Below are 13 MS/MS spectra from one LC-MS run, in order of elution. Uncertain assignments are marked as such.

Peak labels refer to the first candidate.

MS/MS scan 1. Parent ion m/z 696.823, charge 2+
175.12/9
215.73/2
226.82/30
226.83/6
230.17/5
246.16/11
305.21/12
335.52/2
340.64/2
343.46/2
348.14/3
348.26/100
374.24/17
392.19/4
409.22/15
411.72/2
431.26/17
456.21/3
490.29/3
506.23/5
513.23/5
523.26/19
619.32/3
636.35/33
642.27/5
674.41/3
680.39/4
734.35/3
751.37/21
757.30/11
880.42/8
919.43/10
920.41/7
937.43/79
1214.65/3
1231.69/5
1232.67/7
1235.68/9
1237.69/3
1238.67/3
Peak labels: 175.12 y1 +R, 246.16 y2 +A, 409.22 y3 +Y, 523.26 y4 +N, 636.35 y5 +L, 751.37 y6 +D, 880.42 y7 +E, 937.43 y8 +G, 456.21 b1 +[+304.2071]-C[+47.9847], 513.23 b2 +G, 642.27 b3 +E, 757.30 b4 +D, 392.19 y3-NH3, 506.23 y4-NH3, 619.32 y5-NH3, 734.35 y6-NH3, 919.43 y8-H2O, 920.41 y8-NH3, 305.21 intact tag
Best hit: [+304.2071]-C[+47.9847]GEDLNYAR
Reliability: 90%
Other candidates: none
Intensity explained: 53%
Observed mass: 1391.631 Da
Order taken from the database: none

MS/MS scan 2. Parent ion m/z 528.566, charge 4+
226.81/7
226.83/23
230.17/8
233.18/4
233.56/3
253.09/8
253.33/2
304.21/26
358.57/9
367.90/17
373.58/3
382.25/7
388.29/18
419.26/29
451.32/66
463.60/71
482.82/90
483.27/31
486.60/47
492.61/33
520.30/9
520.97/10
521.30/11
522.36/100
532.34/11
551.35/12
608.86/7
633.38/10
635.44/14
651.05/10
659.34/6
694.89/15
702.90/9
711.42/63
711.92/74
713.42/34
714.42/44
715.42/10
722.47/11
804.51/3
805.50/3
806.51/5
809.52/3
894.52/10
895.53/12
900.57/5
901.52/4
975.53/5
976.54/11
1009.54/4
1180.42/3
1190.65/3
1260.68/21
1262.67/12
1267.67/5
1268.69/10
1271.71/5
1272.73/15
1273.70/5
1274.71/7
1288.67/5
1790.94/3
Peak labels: 451.32 y1 +K[+304.2071], 522.36 y2 +A, 635.44 y3 +L, 722.47 y4 +S, 894.52 y6 +GD, 1009.54 y7 +D, 419.26 b1 +[+304.2071]-N, 532.34 b2 +I, 482.82 b3 2+ +K[+304.2071], 551.35 b4 2+ +H, 367.90 b4 3+, 608.86 b5 2+ +D, 694.89 b7 2+ +GD, 463.60 b7 3+, 492.61 b8 3+ +S, 253.09 internal HD, 895.53 y6 M+1
Best hit: [+304.2071]-NIK[+304.2071]HDGDSLAK[+304.2071] with an M+1 precursor
Reliability: 99%
Other candidates: none
Intensity explained: 46%
Observed mass: 2110.235 Da (M+1 peak)
Order taken from the database: G6-D7

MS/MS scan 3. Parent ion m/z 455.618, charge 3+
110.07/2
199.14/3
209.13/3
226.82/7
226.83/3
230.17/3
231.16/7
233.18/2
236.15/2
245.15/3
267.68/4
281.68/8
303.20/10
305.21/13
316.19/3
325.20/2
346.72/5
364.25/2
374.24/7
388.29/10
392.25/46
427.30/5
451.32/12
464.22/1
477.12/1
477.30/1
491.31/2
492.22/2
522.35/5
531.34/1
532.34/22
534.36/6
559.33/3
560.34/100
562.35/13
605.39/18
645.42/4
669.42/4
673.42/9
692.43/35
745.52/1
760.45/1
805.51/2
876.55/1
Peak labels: 451.32 y1 +K[+304.2071], 534.36 y2 +T[-18.0106], 267.68 y2 2+, 605.39 y3 +A, 303.20 y3 2+, 692.43 y4 +S, 346.72 y4 2+, 805.51 y5 +I, 876.55 y6 +A, 392.25 b1 +[+304.2071]-S, 560.34 b3 +PA, 673.42 b4 +I, 760.45 b5 +S, 364.25 a1, 532.34 a3, 645.42 a4, 305.21 intact tag
Best hit: [+304.2071]-SPAISAT[-18.0106]K[+304.2071]
Reliability: 90%
Other candidates: none
Intensity explained: 73%
Observed mass: 1363.832 Da
Order taken from the database: none

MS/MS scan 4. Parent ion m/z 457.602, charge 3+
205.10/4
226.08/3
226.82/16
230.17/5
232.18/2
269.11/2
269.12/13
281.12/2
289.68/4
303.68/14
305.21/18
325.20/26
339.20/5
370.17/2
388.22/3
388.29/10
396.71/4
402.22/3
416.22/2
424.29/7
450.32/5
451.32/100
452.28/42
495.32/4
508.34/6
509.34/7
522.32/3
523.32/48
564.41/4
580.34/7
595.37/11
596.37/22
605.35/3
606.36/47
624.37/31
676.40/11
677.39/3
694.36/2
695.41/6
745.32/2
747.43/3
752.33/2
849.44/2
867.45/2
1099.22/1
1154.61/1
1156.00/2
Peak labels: none
Best hit: no peptide assigned
Observed mass: 1369.784 Da

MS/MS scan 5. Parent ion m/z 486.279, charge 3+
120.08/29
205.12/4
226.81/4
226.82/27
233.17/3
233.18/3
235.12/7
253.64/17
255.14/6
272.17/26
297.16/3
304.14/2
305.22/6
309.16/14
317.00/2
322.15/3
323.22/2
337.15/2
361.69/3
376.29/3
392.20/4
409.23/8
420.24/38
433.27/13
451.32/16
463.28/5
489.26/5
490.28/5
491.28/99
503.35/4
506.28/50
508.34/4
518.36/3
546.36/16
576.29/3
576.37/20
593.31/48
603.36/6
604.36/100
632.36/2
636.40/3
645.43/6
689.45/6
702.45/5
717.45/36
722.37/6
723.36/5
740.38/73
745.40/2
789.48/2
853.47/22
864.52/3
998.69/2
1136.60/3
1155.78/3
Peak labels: 272.17 y2 +PR, 409.23 y3 +H, 205.12 y3 2+, 506.28 y4 +P, 253.64 y4 2+, 593.31 y5 +S, 297.16 y5 2+, 740.38 y6 +F, 853.47 y7 +I, 420.24 b1 +[+304.2071]-N[+0.9840], 491.28 b2 +A, 604.36 b3 +I, 717.45 b4 +I, 864.52 b5 +F, 255.14 y2-NH3, 392.20 y3-NH3, 489.26 y4-NH3, 576.29 y5-NH3, 722.37 y6-H2O, 723.36 y6-NH3, 361.69 y6-H2O 2+, 463.28 a2, 576.37 a3, 689.45 a4, 235.12 internal PH, 304.14 internal SPH-H2O, 322.15 internal SPH, 120.08 F immonium, 305.22 intact tag
Best hit: [+304.2071]-N[+0.9840]AIIFSPHPR
Reliability: 99%
Other candidates: none
Intensity explained: 81%
Observed mass: 1455.815 Da
Order taken from the database: P9-R10

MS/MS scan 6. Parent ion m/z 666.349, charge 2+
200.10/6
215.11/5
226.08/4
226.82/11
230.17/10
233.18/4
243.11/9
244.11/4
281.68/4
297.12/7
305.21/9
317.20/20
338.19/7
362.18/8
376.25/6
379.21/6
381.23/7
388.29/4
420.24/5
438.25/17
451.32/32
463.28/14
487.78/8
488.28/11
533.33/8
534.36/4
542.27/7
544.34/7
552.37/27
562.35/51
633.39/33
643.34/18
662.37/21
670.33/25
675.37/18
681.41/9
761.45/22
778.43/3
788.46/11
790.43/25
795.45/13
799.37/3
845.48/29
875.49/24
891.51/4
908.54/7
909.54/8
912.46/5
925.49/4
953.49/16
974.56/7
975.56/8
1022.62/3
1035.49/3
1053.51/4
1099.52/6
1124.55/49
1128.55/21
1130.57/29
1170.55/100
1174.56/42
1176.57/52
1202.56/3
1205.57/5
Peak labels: 379.21 y3 +FGR, 542.27 y4 +Y, 670.33 y5 +Q, 799.37 y6 +E, 912.46 y7 +L, 420.24 b1 +[+304.2071]-S[+27.9949], 533.33 b2 +L, 662.37 b3 +E, 790.43 b4 +Q, 953.49 b5 +Y, 215.11 y2-NH3, 362.18 y3-NH3, 925.49 a5, 305.21 intact tag
Best hit: [+304.2071]-S[+27.9949]LEQYFGR
Reliability: 40%
Other candidates: none
Observed mass: 1330.683 Da

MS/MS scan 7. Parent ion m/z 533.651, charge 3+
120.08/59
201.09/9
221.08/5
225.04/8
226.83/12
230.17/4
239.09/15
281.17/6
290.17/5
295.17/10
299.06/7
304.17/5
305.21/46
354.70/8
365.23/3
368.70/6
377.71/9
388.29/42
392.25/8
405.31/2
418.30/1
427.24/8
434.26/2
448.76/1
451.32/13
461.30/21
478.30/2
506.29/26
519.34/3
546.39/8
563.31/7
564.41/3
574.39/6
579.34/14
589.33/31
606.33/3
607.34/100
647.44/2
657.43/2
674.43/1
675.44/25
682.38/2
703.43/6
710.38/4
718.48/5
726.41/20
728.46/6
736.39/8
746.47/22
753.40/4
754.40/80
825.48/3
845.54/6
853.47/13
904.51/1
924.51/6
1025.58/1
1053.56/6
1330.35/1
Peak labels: 451.32 y1 +K[+304.2071], 564.41 y2 +L, 675.44 y3 +E[-18.0106], 746.47 y4 +A, 845.54 y5 +V, 392.25 b1 +[+304.2071]-S, 506.29 b2 +N, 607.34 b3 +T, 754.40 b4 +F, 853.47 b5 +V, 924.51 b6 +A, 546.39 y2-H2O, 657.43 y3-H2O, 728.46 y4-H2O, 365.23 y4-NH3 2+, 589.33 b3-H2O, 736.39 b4-H2O, 478.30 a2, 579.34 a3, 726.41 a4, 825.48 a5, 120.08 F immonium, 305.21 intact tag
Best hit: [+304.2071]-SNTFVAE[-18.0106]LK[+304.2071]
Reliability: 70%
Other candidates: none
Observed mass: 1597.931 Da

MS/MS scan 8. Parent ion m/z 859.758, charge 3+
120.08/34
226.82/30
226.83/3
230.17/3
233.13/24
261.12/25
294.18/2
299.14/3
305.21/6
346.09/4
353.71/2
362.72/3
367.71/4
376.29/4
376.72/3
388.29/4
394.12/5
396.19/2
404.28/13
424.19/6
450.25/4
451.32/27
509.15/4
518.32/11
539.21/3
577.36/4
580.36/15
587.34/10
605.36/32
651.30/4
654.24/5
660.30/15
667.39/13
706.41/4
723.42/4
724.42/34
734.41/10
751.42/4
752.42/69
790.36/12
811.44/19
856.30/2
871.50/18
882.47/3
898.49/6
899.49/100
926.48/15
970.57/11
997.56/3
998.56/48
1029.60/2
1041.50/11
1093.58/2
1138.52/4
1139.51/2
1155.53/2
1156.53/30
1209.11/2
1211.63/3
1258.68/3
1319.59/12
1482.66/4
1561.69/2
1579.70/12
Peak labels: 451.32 y1 +K[+304.2071], 580.36 y2 +E, 667.39 y3 +S, 724.42 y4 +G, 811.44 y5 +S, 926.48 y6 +D, 1041.50 y7 +D, 1156.53 y8 +N[+0.9840], 1319.59 y9 +Y, 660.30 y9 2+, 1482.66 y10 +Y, 1579.70 y11 +P, 790.36 y11 2+, 404.28 b1 +[+304.2071]-V, 518.32 b2 +N, 605.36 b3 +S, 752.42 b4 +F, 899.49 b5 +F, 998.56 b6 +V, 1258.68 b8 +PY, 706.41 y4-H2O, 1138.52 y8-H2O, 1139.51 y8-NH3, 651.30 y9-H2O 2+, 1561.69 y11-H2O, 587.34 b3-H2O, 734.41 b4-H2O, 882.47 b5-NH3, 376.29 a1, 577.36 a3, 871.50 a5, 970.57 a6, 233.13 internal PY-CO, 261.12 internal PY, 346.09 internal N[+0.9840]DD, 394.12 internal YN[+0.9840]D, 424.19 internal PYY, 509.15 internal YN[+0.9840]DD, 539.21 internal PYYN[+0.9840], 654.24 internal PYYN[+0.9840]D, 120.08 F immonium, 305.21 intact tag
Best hit: [+304.2071]-VNSFFVPYYN[+0.9840]DDSGSEK[+304.2071]
Reliability: 99%
Other candidates: none
Intensity explained: 88%
Observed mass: 2576.252 Da
Order taken from the database: none

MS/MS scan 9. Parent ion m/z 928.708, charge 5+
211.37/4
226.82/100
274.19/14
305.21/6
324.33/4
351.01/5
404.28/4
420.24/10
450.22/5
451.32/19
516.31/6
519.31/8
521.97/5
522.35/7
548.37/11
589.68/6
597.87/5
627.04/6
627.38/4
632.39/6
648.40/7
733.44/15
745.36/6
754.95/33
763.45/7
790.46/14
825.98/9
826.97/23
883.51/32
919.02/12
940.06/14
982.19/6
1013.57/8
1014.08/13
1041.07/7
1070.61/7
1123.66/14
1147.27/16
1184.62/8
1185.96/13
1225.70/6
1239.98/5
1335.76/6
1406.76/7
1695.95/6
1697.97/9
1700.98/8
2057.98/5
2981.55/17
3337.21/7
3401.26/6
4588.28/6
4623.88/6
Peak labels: 451.32 y1 +K[+304.2071], 754.95 y8 2+, 790.46 y9 2+ +A, 825.98 y10 2+ +A, 919.02 y12 2+ +AD, 404.28 b1 +[+304.2071]-V, 597.87 b6 2+, 648.40 b7 2+ +T, 826.97 b11 2+, 883.51 b12 2+ +L, 940.06 b13 2+ +I, 1013.57 b14 2+ +M[+15.9949], 305.21 intact tag, 1014.08 b14 2+ M+1
Best hit: [+304.2071]-VSVGDK[+304.2071]TQTGALIM[+15.9949]IFDSADGAADAAPAQAEEK[+304.2071]K[+304.2071] with an M+1 precursor
Reliability: 90%
Other candidates: none
Intensity explained: 33%
Observed mass: 4638.504 Da (M+1 peak)
Order taken from the database: S2-K6, Q8-A11, I15-A22, A23-D24, P27-K33

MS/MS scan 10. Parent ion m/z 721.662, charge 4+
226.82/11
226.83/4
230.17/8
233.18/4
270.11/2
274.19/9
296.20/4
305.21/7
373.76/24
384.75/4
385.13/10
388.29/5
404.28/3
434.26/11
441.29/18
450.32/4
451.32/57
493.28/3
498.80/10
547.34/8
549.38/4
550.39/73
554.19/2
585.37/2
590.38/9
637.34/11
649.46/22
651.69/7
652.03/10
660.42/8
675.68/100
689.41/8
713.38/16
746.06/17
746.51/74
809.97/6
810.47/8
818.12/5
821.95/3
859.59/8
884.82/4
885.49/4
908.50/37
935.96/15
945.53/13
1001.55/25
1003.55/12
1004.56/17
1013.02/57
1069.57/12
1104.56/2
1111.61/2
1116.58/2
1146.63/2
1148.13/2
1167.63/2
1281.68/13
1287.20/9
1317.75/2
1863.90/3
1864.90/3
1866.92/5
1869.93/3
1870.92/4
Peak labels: 451.32 y1 +K[+304.2071], 550.39 y2 +V, 649.46 y3 +V, 746.51 y4 +P, 373.76 y4 2+, 859.59 y5 +I, 498.80 y6 2+ +D[+21.9819], 434.26 b1 +[+304.2071]-E, 547.34 b2 +L, 660.42 b3 +L, 590.38 b5 2+ +SK[+304.2071], 809.97 b8 2+ +YEF, 1013.02 b12 2+, 1069.57 b13 2+ +I, 1167.63 b15 2+ +PV, 270.11 internal PGD, 296.20 internal PVV, 305.21 intact tag, 810.47 b8 2+ M+1
Best hit: [+304.2071]-ELLSK[+304.2071]YEFPGDDIPVVK[+304.2071] and a sodium ion in place of a proton (+21.982 Da), position not fixed by the fragments
Reliability: 90%
Other candidates: none
Observed mass: 2882.619 Da

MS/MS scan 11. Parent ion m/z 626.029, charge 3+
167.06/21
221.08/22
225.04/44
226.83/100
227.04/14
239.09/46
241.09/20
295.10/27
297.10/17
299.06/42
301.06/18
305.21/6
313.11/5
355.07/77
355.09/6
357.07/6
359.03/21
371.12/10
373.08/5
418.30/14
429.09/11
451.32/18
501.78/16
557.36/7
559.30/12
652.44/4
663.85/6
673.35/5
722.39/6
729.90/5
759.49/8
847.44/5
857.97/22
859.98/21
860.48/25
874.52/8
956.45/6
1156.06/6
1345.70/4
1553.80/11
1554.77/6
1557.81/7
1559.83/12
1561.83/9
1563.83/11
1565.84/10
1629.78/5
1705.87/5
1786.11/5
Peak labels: 451.32 y1 +K[+304.2071], 501.78 y6 2+, 559.30 y7 2+ +D, 1345.70 y9 +LD, 673.35 y9 2+, 729.90 y10 2+ +L, 418.30 b1 +[+304.2071]-I, 759.49 b4 +LLD, 874.52 b5 +D, 305.21 intact tag
Best hit: [+304.2071]-ILLDDGLMEVK[+304.2071] with a sodium ion in place of a proton (+21.982 Da) (unlocalised)
Reliability: 40%
Other candidates: none
Observed mass: 1875.065 Da

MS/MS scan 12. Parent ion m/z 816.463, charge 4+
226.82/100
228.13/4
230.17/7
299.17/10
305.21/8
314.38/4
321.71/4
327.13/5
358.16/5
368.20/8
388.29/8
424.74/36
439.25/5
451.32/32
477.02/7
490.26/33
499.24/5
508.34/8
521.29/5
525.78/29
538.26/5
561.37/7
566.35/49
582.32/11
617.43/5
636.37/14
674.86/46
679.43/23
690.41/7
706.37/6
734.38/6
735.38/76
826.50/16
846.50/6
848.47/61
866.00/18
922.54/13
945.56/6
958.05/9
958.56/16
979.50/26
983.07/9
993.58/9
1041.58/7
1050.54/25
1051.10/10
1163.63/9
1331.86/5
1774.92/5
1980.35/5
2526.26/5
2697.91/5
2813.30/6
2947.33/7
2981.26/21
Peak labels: 451.32 y1 +K[+304.2071], 566.35 y2 +D, 679.43 y3 +I, 826.50 y4 +F, 1041.58 y6 +SQ, 866.00 y9 2+ +K[+304.2071]QE, 922.54 y10 2+ +I, 958.05 y11 2+ +A, 993.58 y12 2+ +A, 521.29 b2 +[+304.2071]-SE, 735.38 b4 +VD, 848.47 b5 +I, 979.50 b6 +M, 1050.54 b7 +A, 1163.63 b8 +L, 983.07 b13 2+, 228.13 internal LN, 299.17 internal ALN, 561.37 internal K[+304.2071]Q, 617.43 internal AIK[+304.2071], 305.21 intact tag
Best hit: [+304.2071]-SEVDIMALNAAIK[+304.2071]QESQFIDK[+304.2071]
Reliability: 99%
Other candidates: none
Intensity explained: 48%
Observed mass: 3261.823 Da
Order taken from the database: S1-E2, V3-D4, Q14-E15, S16-Q17

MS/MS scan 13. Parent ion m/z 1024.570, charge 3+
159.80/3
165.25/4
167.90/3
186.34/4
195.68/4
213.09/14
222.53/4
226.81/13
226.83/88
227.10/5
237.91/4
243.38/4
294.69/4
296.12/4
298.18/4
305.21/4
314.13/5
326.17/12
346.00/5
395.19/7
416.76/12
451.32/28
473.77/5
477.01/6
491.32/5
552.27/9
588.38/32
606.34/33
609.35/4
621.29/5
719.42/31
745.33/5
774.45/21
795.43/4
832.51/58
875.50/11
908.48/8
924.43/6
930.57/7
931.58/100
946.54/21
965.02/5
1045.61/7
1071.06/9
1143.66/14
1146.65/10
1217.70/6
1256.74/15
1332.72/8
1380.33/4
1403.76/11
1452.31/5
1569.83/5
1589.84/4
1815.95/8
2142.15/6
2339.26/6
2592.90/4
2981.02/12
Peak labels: 451.32 y1 +K[+304.2071], 588.38 y2 +H, 294.69 y2 2+, 774.45 y3 +W, 875.50 y4 +T, 946.54 y5 +A, 473.77 y5 2+, 1045.61 y6 +V, 1146.65 y7 +T, 1217.70 y8 +A, 609.35 y8 2+, 1332.72 y9 +D, 1403.76 y10 +A, 795.43 y12 2+ +SV, 1815.95 y14 +PE, 908.48 y14 2+, 965.02 y15 2+ +L, 1071.06 y17 2+ +PD, 491.32 b2 +[+304.2071]-SV, 606.34 b3 +D, 719.42 b4 +I, 832.51 b5 +L, 931.58 b6 +V, 1143.66 b8 +PD, 1256.74 b9 +L, 213.09 internal PD, 227.10 internal PE, 296.12 internal PES-H2O, 314.13 internal PES, 326.17 internal PDL, 552.27 internal PDLPE, 305.21 intact tag
Best hit: [+304.2071]-SVDILVPDLPESVADATVATWHK[+304.2071]
Reliability: 99%
Other candidates: none
Intensity explained: 69%
Observed mass: 3070.688 Da
Order taken from the database: S1-V2, P7-D8, P10-E11, S12-V13

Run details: Protease for the digest: trypsin. The measurements were made on Orbitrap Fusion Lumos.